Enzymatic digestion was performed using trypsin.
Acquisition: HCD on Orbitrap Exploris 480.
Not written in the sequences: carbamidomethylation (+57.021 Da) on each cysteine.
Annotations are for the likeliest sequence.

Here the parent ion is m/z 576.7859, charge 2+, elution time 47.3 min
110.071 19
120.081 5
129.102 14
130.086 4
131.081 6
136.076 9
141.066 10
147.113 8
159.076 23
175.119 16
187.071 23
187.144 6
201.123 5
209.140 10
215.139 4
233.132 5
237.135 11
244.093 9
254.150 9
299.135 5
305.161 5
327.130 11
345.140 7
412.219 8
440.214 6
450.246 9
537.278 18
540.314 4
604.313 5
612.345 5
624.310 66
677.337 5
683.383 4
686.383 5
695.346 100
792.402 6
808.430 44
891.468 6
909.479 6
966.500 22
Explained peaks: y1 +R 175.119, y4 +GAF 450.246, y5 +S 537.278, y6 +S 624.310, y7 +A 695.346, y8 +L 808.430, y9 +T 909.479, y10 +G 966.500, b2 +GE 187.071, b3 +G 244.093, b4 +T 345.140, y2-NH3 305.161, y7-H2O 677.337, y9-H2O 891.468, b4-H2O 327.130, b5-H2O 440.214, a2 159.076, int(TL-CO) 187.144, int(TL) 215.139, imm(F) 120.081
Suggested sequence: GEGTLASSGAFR
How sure: 99%
Modifications: none
Formula: C48H77N15O18
Calculated mass: 1151.5571 Da
Error: +0.1 ppm
Intensity explained: 72%
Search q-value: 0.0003
Observed mass: 1151.557 Da